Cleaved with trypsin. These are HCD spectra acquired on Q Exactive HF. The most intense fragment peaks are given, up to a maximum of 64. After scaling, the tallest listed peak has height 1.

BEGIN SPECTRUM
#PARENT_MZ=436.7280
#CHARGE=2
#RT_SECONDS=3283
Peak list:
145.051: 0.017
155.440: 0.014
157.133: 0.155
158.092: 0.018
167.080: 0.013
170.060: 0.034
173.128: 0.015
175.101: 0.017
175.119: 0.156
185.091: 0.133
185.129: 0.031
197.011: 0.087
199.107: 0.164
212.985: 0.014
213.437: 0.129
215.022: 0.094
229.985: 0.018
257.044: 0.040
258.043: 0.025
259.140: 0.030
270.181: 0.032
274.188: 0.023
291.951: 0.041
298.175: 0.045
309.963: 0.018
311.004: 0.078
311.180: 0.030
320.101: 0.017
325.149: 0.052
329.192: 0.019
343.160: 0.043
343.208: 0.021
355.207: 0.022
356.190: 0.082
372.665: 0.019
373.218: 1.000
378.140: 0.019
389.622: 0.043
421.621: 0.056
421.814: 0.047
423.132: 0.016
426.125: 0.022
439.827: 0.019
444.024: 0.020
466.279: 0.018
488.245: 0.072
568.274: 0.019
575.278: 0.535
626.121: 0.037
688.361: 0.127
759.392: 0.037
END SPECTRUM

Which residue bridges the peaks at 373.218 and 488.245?
The gap amounts to 115.027; the matching residue is aspartate (D) at residue mass 115.027.

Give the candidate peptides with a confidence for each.
(ac)-AAISDPTR - 99%

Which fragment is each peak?
157.133  AI-CO internal
158.092  y1-NH3+
167.080  b2-H2O+
175.119  y1+
185.091  b2+
185.129  AI internal
199.107  PT internal
259.140  y2-NH3+
270.181  a3+
298.175  b3+
355.207  y3-H2O+
356.190  y3-NH3+
373.218  y3+
488.245  y4+
575.278  y5+
688.361  y6+
759.392  y7+

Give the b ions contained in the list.
b2 and b3.